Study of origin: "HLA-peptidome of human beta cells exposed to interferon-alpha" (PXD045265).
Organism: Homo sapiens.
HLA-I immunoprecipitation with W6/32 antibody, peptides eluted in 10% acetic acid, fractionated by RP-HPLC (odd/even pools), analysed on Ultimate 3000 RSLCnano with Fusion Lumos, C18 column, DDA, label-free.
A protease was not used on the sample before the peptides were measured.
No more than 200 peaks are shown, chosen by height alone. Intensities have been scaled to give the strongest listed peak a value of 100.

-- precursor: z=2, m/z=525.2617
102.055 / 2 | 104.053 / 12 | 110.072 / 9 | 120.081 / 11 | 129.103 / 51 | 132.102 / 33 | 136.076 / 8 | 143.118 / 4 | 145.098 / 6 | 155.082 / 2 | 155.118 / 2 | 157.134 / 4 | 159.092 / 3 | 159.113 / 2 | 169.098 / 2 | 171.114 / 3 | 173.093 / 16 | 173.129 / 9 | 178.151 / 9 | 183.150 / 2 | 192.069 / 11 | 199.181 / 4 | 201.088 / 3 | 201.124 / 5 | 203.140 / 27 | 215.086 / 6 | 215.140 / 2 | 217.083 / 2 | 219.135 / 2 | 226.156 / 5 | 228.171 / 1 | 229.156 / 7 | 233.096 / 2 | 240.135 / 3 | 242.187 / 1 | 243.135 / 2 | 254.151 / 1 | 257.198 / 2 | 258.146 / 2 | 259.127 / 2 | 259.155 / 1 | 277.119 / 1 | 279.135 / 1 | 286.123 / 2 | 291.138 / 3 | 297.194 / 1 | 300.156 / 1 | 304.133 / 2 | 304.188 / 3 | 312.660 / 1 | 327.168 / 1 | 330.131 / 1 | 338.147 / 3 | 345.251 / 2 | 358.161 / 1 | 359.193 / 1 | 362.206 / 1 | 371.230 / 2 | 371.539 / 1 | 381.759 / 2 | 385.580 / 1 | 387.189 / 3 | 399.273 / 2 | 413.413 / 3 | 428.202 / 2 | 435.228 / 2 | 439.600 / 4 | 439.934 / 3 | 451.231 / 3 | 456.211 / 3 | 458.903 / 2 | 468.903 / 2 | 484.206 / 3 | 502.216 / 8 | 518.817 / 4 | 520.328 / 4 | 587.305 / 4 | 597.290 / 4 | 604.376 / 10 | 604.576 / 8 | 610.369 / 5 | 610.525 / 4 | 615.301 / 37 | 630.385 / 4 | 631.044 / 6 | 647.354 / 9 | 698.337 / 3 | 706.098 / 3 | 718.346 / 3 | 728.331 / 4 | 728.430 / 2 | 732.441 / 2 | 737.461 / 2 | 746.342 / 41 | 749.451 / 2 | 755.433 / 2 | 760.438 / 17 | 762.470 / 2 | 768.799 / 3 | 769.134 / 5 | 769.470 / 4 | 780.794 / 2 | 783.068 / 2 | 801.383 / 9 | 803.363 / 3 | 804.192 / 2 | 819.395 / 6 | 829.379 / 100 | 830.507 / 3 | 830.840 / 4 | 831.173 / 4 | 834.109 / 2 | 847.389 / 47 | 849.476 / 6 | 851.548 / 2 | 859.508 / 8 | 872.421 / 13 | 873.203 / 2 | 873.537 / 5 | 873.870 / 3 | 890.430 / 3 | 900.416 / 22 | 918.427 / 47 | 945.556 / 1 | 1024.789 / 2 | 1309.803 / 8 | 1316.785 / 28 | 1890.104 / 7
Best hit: KEEDIMTAL
Estimated confidence: very high, 99%
Mods: none | Elemental formula: C44H76N10O17S | Calculated monoisotopic mass: 1048.5111 Da | Explained intensity: 51% | Bonds covered: 7 of 8 | Protein: Sterile alpha motif domain-containing protein 9 (SAMD9, Q5K651) | Location: 644-652 | Taxon: Homo sapiens | Observed mass: 1048.509 Da
Peak annotations: 132.102 = y1 | 203.140 = y2 | 304.188 = y3 | 435.228 = y4 | 258.146 = b2 | 387.189 = b3 | 502.216 = b4 | 615.301 = b5 | 746.342 = b6 | 847.389 = b7 | 918.427 = b8 | 240.135 = b2-H2O | 484.206 = b4-H2O | 597.290 = b5-H2O | 728.331 = b6-H2O | 829.379 = b7-H2O | 900.416 = b8-H2O | 359.193 = a3 | 587.305 = a5 | 718.346 = a6 | 819.395 = a7 | 890.430 = a8 | 145.098 = int TA-CO | 155.082 = int TA-H2O | 173.093 = int TA | 215.086 = int MT-H2O | 233.096 = int MT | 286.123 = int MTA-H2O | 304.133 = int MTA | 358.161 = int EDI | 102.055 = immonium E | 104.053 = immonium M